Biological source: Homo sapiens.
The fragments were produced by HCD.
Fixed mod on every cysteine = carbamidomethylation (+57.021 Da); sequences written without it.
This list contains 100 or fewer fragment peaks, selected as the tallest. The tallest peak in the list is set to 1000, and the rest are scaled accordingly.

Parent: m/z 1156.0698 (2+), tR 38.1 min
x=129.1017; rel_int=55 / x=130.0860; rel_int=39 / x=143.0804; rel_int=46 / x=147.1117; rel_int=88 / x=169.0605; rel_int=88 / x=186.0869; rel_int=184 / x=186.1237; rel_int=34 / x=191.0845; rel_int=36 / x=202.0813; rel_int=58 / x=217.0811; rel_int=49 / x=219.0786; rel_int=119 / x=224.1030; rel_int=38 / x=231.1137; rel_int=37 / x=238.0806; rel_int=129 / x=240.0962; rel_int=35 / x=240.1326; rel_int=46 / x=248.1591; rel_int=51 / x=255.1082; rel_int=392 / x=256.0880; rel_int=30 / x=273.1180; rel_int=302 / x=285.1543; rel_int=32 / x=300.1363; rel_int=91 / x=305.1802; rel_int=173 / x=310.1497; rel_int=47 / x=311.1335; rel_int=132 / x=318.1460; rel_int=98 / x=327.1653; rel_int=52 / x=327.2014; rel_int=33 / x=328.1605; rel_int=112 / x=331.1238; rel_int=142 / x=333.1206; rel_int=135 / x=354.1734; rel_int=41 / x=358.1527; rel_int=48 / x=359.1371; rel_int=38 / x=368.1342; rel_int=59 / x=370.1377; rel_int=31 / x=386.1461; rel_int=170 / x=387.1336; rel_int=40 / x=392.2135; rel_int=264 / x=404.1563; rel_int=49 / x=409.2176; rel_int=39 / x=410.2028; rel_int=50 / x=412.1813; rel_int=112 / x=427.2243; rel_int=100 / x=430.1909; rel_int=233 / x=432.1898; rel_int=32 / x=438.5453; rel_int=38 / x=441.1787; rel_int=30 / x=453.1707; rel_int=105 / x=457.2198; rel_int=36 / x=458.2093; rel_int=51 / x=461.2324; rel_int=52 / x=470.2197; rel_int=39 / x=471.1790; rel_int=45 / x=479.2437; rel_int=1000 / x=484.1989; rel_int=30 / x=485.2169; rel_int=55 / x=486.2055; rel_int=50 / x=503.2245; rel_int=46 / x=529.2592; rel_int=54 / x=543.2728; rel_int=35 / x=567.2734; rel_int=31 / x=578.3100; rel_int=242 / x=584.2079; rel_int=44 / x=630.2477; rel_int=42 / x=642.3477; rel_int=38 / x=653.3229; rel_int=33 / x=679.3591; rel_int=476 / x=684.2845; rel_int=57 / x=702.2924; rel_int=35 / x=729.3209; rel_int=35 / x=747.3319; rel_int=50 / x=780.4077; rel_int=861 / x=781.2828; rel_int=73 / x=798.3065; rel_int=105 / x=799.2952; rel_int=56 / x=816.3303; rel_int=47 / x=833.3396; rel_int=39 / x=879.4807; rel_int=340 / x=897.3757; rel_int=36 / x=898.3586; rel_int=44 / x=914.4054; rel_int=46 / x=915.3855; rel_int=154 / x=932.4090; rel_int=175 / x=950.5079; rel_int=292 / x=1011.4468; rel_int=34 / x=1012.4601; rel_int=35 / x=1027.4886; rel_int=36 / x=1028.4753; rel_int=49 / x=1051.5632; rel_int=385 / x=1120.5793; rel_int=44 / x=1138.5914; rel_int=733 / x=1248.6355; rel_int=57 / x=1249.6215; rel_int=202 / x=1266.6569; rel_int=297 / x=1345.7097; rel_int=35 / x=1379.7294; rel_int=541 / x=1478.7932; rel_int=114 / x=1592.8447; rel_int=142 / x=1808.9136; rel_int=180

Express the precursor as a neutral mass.
The value is 2310.125 Da, the product of (m/z − 1.00728) and 2.

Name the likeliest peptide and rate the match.
* ANSMVSENVIQSTAVTTVSSGTK (99%)

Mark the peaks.
479.2437 y5
780.4077 y8
1138.5914 y12
1379.7294 y14
679.3591 y7
255.1082 b3-H2O
1051.5632 y11
879.4807 y9
273.1180 b3
1266.6569 y13
950.5079 y10
392.2135 y4
578.3100 y6
430.1909 internal VSEN
1249.6215 y13-NH3
186.0869 b2
1808.9136 y18
932.4090 b9
305.1802 y3
386.1461 b4-H2O
915.3855 b9-NH3
331.1238 internal SEN
1592.8447 y16
333.1206 internal NSM
219.0786 internal SM
1478.7932 y15
318.1460 internal SMV
300.1363 internal SMV-H2O
147.1117 y1
169.0605 b2-NH3
202.0813 internal NS
1248.6355 y13-H2O
129.1017 y1-H2O
485.2169 b5-H2O
461.2324 y5-H2O
248.1591 y2
486.2055 b5-NH3
217.0811 internal SE
404.1563 b4
1028.4753 b10-NH3
914.4054 b9-H2O
503.2245 b5
1120.5793 y12-H2O
387.1336 b4-NH3
833.3396 b8
130.0860 y1-NH3
231.1137 internal MV
191.0845 internal SM-CO
1027.4886 b10-H2O
327.2014 internal NVI
432.1898 internal NSMV
256.0880 b3-NH3

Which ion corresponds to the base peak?
It is y5 at m/z 479.2437: the last 5 residues (SSGTK), charge 1+.

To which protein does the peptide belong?
Aminoacyl tRNA synthase complex-interacting multifunctional protein 1 (AIMP1, Q12904), residues 88 to 110.

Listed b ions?
b2, b3, b4, b5, b8 and b9.

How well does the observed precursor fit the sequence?
With a calculated m/z of 1156.0759, the error comes to -5.3 ppm.